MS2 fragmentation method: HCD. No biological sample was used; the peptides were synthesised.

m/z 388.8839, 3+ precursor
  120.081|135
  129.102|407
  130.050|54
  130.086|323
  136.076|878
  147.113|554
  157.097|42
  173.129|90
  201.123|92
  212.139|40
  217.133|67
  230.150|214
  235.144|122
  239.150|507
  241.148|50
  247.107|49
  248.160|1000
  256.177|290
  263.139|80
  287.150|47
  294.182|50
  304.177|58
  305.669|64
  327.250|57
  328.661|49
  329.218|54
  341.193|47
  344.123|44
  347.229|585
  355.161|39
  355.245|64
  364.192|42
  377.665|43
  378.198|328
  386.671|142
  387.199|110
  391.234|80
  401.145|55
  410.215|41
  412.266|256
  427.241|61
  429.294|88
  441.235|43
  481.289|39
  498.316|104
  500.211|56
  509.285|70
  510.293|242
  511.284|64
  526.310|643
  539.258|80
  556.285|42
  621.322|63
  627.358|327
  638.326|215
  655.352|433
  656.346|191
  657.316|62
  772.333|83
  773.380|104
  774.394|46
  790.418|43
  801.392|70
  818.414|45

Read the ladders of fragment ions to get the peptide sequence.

Converting the precursor at m/z 388.8839 (3+) to neutral mass gives 1163.630 Da.

y series, read from the C-terminus, starting from water plus a proton (19.018):
y1 147.113: +128.095 = K
y2 248.160: +101.047 = T
y3 347.229: +99.069 = V
y4 510.293: +163.064 = Y
Between the last y ion and the whole peptide (MH+): 654.34 = a stretch that the mass alone does not identify

Take a proton (1.007) as the start and read the b series from the N-terminus:
b2 256.177: +255.170 = a gap that fits R + V (order open)
b3 355.245: +99.068 = V
b4 412.266: +57.021 = G
b5 526.310: +114.044 = N
b6 655.352: +129.042 = E
b7 818.414: +163.062 = Y
Difference between MH+ less water and the last b ion: 328.21 = a stretch that the mass alone does not identify

Together the steps give [255.170]VGNEYVTK, with each open stretch written as its mass.

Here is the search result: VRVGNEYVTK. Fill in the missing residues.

VR weighs 255.170, for the gap of 255.170.
The peptide's calculated mass is 1163.630 Da.

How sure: confident, 99%
Fragment matches: 120.081 is b2-NH3++, 129.102 is y1-H2O, 130.086 is y1-NH3, 136.076 is immonium Y, 147.113 is y1, 157.097 is VG internal, 173.129 is VT-CO internal, 201.123 is VT internal, 230.150 is y2-H2O, 235.144 is YV-CO internal, 239.150 is b2-NH3, 248.160 is y2, 256.177 is b2, 263.139 is YV internal, 327.250 is a3, 329.218 is y3-H2O, 347.229 is y3, 355.245 is b3, 412.266 is b4, 427.241 is RVGN internal, 498.316 is a5, 509.285 is b5-NH3, 510.293 is y4, 526.310 is b5, 621.322 is y5-H2O, 627.358 is a6, 638.326 is b6-NH3, 655.352 is b6, 790.418 is a7, 801.392 is b7-NH3, 818.414 is b7